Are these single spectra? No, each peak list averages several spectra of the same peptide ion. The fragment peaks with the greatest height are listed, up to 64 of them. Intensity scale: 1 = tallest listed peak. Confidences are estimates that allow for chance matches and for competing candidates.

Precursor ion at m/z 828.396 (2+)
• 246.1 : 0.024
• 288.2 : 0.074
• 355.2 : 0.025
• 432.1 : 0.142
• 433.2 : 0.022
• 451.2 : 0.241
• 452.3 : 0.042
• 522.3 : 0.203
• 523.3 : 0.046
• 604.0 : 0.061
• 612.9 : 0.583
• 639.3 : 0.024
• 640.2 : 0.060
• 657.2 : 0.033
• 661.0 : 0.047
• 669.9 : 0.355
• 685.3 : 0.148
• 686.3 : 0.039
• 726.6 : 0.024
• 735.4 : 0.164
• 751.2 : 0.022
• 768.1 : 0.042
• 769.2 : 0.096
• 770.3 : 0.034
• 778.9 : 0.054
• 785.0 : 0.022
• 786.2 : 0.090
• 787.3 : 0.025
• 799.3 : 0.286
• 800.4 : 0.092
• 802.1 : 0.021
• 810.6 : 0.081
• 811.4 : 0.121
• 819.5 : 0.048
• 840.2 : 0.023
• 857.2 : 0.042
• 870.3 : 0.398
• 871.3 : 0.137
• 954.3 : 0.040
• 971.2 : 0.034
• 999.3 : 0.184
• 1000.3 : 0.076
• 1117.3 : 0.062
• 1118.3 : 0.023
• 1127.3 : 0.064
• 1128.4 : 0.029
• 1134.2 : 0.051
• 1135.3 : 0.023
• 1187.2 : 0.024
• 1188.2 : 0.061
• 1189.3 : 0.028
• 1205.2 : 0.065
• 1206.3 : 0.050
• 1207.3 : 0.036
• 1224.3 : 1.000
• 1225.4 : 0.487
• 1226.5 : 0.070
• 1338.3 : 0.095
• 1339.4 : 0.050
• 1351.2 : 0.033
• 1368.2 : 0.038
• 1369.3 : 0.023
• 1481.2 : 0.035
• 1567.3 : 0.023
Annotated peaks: y2 at 288.2 | b4 at 432.1 | y3 at 451.2 | y3 13C at 452.3 | y4 at 522.3 | y4 13C at 523.3 | y10(2+) at 612.9 | b6-18 at 639.3 | b6-17 at 640.2 | b6 at 657.2 | y11(2+) at 669.9 | y5 at 685.3 | y5 13C at 686.3 | y12(2+) at 735.4 | b7-18 at 768.1 | b7-17 at 769.2 | b7-17 13C at 770.3 | y13(2+) at 778.9 | b7 at 786.2 | b7 13C at 787.3 | y6 at 799.3 | y6 13C at 800.4 | b8-17 at 840.2 | b8 at 857.2 | y7 at 870.3 | y7 13C at 871.3 | b9-17 at 954.3 | b9 at 971.2 | y8 at 999.3 | y8 13C at 1000.3 | b10-17 at 1117.3 | b10-17 13C at 1118.3 | y9 at 1127.3 | y9 13C at 1128.4 | b10 at 1134.2 | b10 13C at 1135.3 | b11 at 1205.2 | b11 13C at 1206.3 | y10 at 1224.3 | y10 13C at 1225.4 | y11 at 1338.3 | y11 13C at 1339.4
Putative IDs:
1. VSMNPQEANYAYLR [99%]
Mods: none | Theoretical neutral mass: 1654.7773 Da | Bond coverage: 12 of 13 | Protein's organism: Escherichia coli | Residues whose order the peaks leave open: L13-R14

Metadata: Organism: Escherichia coli. Fragmentation method: CID. Fragments were measured at unit resolution, so match them within 0.5 m/z.